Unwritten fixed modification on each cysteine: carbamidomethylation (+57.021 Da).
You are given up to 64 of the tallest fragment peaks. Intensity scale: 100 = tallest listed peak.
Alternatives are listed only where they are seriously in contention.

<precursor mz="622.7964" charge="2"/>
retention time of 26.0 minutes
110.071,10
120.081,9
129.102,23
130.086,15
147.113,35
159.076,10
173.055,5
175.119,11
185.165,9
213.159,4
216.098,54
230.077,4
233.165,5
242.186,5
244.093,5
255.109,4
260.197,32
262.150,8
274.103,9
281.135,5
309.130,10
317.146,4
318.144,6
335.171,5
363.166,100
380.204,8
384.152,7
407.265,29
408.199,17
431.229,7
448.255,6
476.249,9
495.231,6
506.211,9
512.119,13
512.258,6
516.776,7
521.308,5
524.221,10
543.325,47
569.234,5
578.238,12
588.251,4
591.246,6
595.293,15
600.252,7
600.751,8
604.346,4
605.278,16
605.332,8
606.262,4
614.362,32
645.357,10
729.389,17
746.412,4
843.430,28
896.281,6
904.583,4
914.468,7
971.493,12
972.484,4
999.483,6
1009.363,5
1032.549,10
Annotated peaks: 175.119 is y1 +R; 262.150 is y2 +S; 543.325 is y5 +PAL; 614.362 is y6 +A; 729.389 is y7 +D; 843.430 is y8 +N; 914.468 is y9 +A; 971.493 is y10 +G; 159.076 is b2 +TG; 274.103 is b3 +D; 384.152 is b5-H2O; 230.077 is internal GDG; 244.093 is internal DGA
Best hit: TGDGANDAPALSR
Probability correct: 99%
Close rivals: n/a
Formula: C49H81N17O21
Precursor error: -0.8 ppm
Share of listed intensity explained: 24%
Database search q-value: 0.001
Precursor neutral mass: 1243.578 Da
Cleavage: one end was not made by the enzyme
Order not shown by the fragments: T1-G2, P9-L11

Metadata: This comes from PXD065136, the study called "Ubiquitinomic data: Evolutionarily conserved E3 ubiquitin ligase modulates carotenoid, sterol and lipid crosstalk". Biological source: Phaffia rhodozyma. Conditions of this sample: strain: CBS 6938; genotype: wild type; material: cells; time: 12 h culture; extract: K-ε-GG ubiquitin remnant peptide enrichment. For digestion, trypsin was used. Setup: Q Exactive HF-X, HCD.